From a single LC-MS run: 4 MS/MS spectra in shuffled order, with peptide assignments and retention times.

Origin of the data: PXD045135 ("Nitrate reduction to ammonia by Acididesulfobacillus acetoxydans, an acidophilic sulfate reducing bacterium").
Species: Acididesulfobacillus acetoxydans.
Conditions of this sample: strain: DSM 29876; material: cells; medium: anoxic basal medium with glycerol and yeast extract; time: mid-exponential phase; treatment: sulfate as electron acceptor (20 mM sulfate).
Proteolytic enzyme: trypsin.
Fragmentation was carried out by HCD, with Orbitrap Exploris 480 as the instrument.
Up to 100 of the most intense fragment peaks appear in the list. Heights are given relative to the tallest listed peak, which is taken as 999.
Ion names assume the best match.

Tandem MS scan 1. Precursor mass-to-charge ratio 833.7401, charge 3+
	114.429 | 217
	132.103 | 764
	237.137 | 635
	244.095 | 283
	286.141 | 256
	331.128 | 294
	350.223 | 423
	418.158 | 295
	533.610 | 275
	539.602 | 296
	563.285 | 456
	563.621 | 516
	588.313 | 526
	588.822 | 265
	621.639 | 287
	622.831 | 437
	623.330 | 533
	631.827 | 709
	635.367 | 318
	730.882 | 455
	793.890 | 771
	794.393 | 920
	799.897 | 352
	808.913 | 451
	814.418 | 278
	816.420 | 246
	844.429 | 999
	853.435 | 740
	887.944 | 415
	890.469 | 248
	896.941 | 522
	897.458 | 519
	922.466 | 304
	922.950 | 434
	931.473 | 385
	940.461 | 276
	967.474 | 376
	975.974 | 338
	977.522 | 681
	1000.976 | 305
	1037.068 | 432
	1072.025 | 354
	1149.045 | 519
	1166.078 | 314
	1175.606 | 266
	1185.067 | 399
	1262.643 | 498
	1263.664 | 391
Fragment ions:
132.103: y1
237.137: b2
350.223: b3
635.367: b5
890.469: b8
977.522: b9
1175.606: b11
588.313: b11(2+)
1262.643: b12
631.827: b12(2+)
730.882: b14(2+)
853.435: b17(2+)
896.941: b18(2+)
940.461: b19(2+)
975.974: b20(2+)
1149.045: b24(2+)
622.831: b12-18(2+)
808.913: b16-18(2+)
844.429: b17-18(2+)
887.944: b18-18(2+)
931.473: b19-18(2+)
967.474: b20-17(2+)
244.095: internal DGA
286.141: internal SPT
331.128: internal SDGA
623.330: b12-18(2+) M+1
Proposed peptides:
1. VHLERPSASPTSPTSSASSASSDGAL | 99%
Retention time: 16.3 min

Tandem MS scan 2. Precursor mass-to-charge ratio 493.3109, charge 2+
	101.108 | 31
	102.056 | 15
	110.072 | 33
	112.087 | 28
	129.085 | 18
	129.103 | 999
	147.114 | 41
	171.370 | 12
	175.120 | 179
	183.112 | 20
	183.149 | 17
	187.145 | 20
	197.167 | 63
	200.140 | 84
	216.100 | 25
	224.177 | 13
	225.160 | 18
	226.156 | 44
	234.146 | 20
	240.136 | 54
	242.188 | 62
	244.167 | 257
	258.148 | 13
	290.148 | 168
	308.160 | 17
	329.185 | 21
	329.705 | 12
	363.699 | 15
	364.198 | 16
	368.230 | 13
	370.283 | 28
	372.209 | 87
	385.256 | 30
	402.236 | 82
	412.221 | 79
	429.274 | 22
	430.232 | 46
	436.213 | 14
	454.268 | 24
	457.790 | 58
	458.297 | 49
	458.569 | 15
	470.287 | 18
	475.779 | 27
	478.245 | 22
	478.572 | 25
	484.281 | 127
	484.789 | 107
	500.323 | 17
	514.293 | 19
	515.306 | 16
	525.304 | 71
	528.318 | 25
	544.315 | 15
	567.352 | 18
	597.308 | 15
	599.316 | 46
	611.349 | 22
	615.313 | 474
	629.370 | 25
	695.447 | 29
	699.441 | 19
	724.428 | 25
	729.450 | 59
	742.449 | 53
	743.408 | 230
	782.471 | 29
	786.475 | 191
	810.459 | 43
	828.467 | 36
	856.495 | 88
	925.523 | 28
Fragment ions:
147.114: y1
244.167: y2
458.297: y4
699.441: y6
786.475: y7
457.790: y8(2+)
200.140: b2
528.318: b5
629.370: b6
742.449: b7
129.103: y1-18
226.156: y2-18
183.112: b2-17
611.349: b6-18
724.428: b7-18
500.323: a5
484.789: precursor-17(2+)
329.185: internal SQI
430.232: internal SQIT
101.108: immonium K
Proposed peptides:
1. AKSQITIPK | 99%
Retention time: 9.6 min

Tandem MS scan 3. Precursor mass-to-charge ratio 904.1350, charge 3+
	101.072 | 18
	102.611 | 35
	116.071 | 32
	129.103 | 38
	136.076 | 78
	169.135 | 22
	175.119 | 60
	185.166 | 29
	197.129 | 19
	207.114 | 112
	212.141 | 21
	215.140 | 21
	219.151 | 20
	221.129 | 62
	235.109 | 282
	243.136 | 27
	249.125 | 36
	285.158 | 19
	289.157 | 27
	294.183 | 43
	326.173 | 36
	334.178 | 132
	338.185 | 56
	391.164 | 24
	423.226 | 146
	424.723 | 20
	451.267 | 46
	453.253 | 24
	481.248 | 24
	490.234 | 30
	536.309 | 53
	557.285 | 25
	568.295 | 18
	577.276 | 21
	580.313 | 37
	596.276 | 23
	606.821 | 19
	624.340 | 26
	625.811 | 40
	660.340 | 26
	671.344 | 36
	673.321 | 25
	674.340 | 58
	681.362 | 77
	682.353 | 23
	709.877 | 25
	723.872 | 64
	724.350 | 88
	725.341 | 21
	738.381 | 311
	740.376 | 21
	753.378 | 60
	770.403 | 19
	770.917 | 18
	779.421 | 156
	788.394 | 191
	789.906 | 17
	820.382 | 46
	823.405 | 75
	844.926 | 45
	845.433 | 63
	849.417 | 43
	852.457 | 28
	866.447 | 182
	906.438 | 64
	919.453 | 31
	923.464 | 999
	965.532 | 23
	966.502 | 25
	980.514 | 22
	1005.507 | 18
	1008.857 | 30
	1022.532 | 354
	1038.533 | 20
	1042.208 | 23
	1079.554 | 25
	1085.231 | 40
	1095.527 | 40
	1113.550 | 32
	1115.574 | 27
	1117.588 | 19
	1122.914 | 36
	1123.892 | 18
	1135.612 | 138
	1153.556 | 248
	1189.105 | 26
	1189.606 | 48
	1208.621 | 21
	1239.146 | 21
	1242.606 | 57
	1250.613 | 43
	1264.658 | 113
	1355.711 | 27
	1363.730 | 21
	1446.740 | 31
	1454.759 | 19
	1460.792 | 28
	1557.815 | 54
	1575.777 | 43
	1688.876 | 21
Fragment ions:
175.119: y1
338.185: y2
451.267: y3
580.313: y4
681.362: y5
738.381: y6
866.447: y7
923.464: y8
1022.532: y9
1135.612: y10
1264.658: y11
1363.730: y12
1460.792: y13
779.421: y14(2+)
1115.574: y20(2+)
1189.105: y21(2+)
235.109: b2
334.178: b3
481.248: b4
596.276: b5
823.405: b7
1038.533: b9
1153.556: b10
577.276: b10(2+)
1250.613: b11
625.811: b11(2+)
674.340: b12(2+)
1446.740: b13
723.872: b13(2+)
1575.777: b14
788.394: b14(2+)
1688.876: b15
844.926: b15(2+)
849.417: y7-17
424.723: y7-18(2+)
906.438: y8-17
1005.507: y9-17
770.917: y14-17(2+)
207.114: a2
453.253: a4
169.135: internal PV-28
197.129: internal PV
215.140: internal EL-28
243.136: internal EL
285.158: internal VGQ
294.183: internal PPV
326.173: internal PVE
391.164: internal FDQ
423.226: internal PPVE
490.234: internal VFDQ
536.309: internal PPVEL
101.072: immonium Q
136.076: immonium Y
845.433: b15(2+) M+1
1189.606: y21(2+) M+1
Proposed peptides:
1. YAVFDQVKSDPPVELVGQGTEIYR | 99%
Retention time: 31.2 min

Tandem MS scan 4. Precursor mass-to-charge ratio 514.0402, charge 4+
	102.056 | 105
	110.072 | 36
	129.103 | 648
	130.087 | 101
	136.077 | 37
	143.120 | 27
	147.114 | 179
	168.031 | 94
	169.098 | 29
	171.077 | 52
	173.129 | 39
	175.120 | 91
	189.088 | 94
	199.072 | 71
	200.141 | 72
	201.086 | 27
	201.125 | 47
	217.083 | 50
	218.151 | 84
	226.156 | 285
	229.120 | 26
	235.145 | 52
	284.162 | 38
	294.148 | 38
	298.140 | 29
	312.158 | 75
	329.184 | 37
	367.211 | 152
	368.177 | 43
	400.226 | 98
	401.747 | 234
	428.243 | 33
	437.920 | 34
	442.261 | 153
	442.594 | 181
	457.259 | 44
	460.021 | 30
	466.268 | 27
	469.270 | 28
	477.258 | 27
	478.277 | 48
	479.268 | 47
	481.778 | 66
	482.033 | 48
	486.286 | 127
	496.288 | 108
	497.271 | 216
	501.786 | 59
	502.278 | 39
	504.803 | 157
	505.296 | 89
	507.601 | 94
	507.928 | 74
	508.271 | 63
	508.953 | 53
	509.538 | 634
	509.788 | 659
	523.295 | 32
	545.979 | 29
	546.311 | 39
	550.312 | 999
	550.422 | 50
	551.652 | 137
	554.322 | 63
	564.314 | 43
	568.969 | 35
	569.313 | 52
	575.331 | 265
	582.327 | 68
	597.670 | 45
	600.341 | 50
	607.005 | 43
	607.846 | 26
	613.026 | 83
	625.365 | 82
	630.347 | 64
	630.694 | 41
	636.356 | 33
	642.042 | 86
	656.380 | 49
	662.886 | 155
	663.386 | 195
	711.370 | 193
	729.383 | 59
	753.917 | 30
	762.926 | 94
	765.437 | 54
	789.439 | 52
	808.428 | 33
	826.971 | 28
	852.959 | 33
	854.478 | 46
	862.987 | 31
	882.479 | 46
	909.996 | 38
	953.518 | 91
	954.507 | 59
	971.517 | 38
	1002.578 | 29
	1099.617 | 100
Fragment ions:
147.114: y1
218.151: y2
235.145: y6(3+)
401.747: y7(2+)
466.268: y8(2+)
501.786: y9(2+)
1099.617: y10
550.312: y10(2+)
367.211: y10(3+)
662.886: y12(2+)
442.261: y12(3+)
762.926: y14(2+)
508.953: y14(3+)
826.971: y15(2+)
551.652: y15(3+)
575.331: y16(3+)
613.026: y17(3+)
460.021: y17(4+)
642.042: y18(3+)
481.778: y18(4+)
217.083: b2
600.341: b6
729.383: b7
753.917: b14(2+)
636.356: b18(3+)
129.103: y1-18
130.087: y1-17
200.141: y2-18
201.125: y2-17
457.259: y8-18(2+)
199.072: b2-18
312.158: b3-18
582.327: b6-18
711.370: b7-18
808.428: b8-18
852.959: b16-18(2+)
909.996: b17-17(2+)
102.056: a1
189.088: a2
509.538: precursor-18(4+)
509.788: precursor-17(4+)
169.098: internal PA
201.086: internal AE
226.156: internal PK
229.120: internal EV
298.140: internal AEP
329.184: internal KAE
523.295: internal PKPAE
442.594: y12(3+) M+1
482.033: y18(4+) M+1
663.386: y12(2+) M+1
Proposed peptides:
1. ESIAKAEPKPAEVRESIAK | 99%
Retention time: 11.3 min